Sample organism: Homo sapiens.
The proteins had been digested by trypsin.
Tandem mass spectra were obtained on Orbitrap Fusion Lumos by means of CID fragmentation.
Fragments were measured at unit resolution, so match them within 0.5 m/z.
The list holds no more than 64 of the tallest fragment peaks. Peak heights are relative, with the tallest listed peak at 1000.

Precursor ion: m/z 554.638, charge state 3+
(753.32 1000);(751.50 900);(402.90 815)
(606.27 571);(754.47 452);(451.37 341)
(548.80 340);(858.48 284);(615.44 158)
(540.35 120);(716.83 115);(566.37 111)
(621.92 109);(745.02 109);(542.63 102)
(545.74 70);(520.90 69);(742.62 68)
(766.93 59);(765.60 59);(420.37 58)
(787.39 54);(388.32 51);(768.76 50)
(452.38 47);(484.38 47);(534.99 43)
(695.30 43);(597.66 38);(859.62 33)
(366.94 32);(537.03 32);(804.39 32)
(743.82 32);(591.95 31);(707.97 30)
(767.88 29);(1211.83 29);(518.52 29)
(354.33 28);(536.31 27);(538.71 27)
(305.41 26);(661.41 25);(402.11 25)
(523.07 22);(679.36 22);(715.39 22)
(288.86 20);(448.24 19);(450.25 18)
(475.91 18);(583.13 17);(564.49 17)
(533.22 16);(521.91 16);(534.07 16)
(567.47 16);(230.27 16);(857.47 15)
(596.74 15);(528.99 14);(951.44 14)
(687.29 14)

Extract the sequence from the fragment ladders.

The precursor ion (m/z 554.638, charge 3+) has a neutral mass of 1660.892 Da.

y series, read from the C-terminus, beginning at water plus a proton (19.018):
y1 451.37: +432.35 = K(+304.21)
y2 566.37: +115.00 = D
y3 695.30: +128.93 = E
y4 858.48: +163.18 = Y
MH+ - last y ion: 803.42 = an open gap

b series, read from the N-terminus, starting from a proton (1.007):
b1 420.37: +419.36 = D with the terminal +304.21
b? 804.39: +384.02 = an open gap

From these steps alone: (tmtpro)-D[gap 384.02]YEDK(tmtpro).

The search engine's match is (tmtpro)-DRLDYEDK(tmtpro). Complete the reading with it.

RLD accounts for the 384.02 gap (calc. 384.212).
Peptide mass: 1660.892 Da (calculated).

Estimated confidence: very high, 99%
Fragment ions:
ion	m/z
b2^2	288.86
b4^2	402.90
b1	420.37
y1	451.37
y1 iso1	452.38
b5^2	484.38
y2	566.37
y2 iso1	567.47
b7^2	606.27
y7^2	621.92
a3	661.41
y3	695.30
b4	804.39
y4	858.48
y4 iso1	859.62